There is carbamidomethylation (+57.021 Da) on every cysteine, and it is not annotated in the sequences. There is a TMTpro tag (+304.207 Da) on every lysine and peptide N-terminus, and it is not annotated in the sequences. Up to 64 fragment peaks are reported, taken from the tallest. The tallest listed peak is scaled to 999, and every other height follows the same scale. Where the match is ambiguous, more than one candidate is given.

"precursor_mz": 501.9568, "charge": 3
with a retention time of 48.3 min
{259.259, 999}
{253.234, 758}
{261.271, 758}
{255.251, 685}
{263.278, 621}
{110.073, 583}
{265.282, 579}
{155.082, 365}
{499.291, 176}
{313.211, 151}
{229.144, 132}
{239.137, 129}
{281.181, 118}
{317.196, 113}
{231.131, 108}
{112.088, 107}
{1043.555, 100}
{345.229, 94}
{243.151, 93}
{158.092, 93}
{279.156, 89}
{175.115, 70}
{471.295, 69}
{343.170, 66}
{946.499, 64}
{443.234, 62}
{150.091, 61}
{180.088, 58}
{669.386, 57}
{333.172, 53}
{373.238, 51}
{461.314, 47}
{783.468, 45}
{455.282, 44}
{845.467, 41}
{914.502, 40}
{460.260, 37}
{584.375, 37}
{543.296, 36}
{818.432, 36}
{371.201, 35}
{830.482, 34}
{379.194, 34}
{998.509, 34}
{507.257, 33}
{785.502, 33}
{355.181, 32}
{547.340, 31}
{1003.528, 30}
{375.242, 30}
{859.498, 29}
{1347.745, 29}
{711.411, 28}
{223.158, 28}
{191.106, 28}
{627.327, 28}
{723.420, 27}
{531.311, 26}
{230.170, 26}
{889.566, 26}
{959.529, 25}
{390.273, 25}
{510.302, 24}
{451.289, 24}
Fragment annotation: 112.088 imm. R-NH3; 158.092 y1-NH3; 345.229 y3; 443.234 y4-NH3; 460.260 y4; 461.314 b1; 818.432 y8; 946.499 y10; 1043.555 y11
Suggested sequence: RPGAISTGDVAR
Confidence: 90%
Could also be: none found
Modifications: only the fixed ones
Molecular formula: C57[13C]7H111N19[15N]2O20
Theoretical neutral mass: 1502.8490 Da
Protein match: Large ribosomal subunit protein uL3m (Mrpl3, A0A8C2MBR8)
Protein's organism: Cricetulus griseus
Precursor neutral mass: 1502.849 Da

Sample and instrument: Sample species: Cricetulus griseus. Sample details: run type: fraction series; strain: CHO-K1 GS; material: cells; extract: tryptic peptides, high pH reversed-phase fraction; fraction: fraction 3. Protease for the digest: trypsin. Instrument used: timsTOF Pro.